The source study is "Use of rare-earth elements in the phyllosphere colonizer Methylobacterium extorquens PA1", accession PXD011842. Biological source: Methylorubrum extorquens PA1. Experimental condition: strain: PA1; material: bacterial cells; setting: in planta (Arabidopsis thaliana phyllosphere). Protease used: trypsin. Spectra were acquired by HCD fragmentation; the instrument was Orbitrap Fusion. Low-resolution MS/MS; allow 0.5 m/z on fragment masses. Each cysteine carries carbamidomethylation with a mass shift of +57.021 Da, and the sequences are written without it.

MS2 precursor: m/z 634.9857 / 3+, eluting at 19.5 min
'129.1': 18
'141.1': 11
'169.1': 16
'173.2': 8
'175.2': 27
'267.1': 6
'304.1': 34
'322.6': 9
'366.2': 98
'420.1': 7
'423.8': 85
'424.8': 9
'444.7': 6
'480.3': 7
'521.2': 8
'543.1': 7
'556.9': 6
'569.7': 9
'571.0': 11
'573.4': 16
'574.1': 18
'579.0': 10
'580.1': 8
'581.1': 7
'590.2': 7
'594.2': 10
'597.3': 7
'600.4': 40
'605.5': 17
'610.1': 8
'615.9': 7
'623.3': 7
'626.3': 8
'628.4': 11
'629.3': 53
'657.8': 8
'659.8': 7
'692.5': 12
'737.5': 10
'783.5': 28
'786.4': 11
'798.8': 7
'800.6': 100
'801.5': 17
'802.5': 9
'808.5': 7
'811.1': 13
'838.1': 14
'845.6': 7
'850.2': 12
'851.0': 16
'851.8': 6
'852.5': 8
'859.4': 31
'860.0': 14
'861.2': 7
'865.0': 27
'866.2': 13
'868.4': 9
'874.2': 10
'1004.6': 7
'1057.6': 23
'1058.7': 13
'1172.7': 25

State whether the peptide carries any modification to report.
No reportable modification.

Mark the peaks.
mz,ion
175.2,y1
304.1,y2
366.2,y6^2
868.4,y16^2
169.1,b2
845.6,b9
1057.6,b11
1172.7,b12
800.6,b16^2
865.0,b17^2
573.4,b6-NH3
141.1,a2
657.8,b14^2 or y12^2
629.3,precursor-H2O^3
1058.7,b11+i

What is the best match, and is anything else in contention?
APPPRAPSAPDDAAREER - 0.99

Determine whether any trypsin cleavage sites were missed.
Cleavage was missed after R5 and R15, for a total of 2.

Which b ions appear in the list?
b2, b9, b11, b12, b16 and b17.